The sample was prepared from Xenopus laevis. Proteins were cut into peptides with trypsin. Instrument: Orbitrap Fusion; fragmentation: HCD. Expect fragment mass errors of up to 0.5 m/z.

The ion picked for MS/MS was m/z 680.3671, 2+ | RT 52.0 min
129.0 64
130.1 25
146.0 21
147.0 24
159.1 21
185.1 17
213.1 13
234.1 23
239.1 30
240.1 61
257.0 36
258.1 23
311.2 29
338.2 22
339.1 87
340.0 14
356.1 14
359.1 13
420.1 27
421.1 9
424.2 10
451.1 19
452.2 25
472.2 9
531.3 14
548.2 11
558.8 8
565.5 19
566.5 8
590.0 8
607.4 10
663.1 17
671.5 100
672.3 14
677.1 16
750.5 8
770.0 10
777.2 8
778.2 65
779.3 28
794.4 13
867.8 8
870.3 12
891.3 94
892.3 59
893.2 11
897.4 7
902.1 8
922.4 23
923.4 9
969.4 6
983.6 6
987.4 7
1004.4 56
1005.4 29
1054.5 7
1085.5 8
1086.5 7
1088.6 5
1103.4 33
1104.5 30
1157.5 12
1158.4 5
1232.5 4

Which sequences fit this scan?
QQVILTEQWSK
Reliability: secure, 99%

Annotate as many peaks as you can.
129.0 -> y1-18, 147.0 -> y1, 159.1 -> immonium W, 234.1 -> y2, 239.1 -> b2-18, 240.1 -> b2-17, 257.0 -> b2, 338.2 -> b3-18, 339.1 -> b3-17 or y5^2, 356.1 -> b3, 420.1 -> y3, 421.1 -> y3+i, 451.1 -> b4-18, 452.2 -> b4-17, 548.2 -> y4, 671.5 -> parent-18^2, 677.1 -> y5, 778.2 -> y6, 779.3 -> y6+i, 794.4 -> b7-18, 891.3 -> y7, 892.3 -> y7+i, 922.4 -> b8-18, 923.4 -> b8-18+i, 987.4 -> y8-17, 1004.4 -> y8, 1005.4 -> y8+i, 1085.5 -> y9-18, 1103.4 -> y9

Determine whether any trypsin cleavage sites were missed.
None present.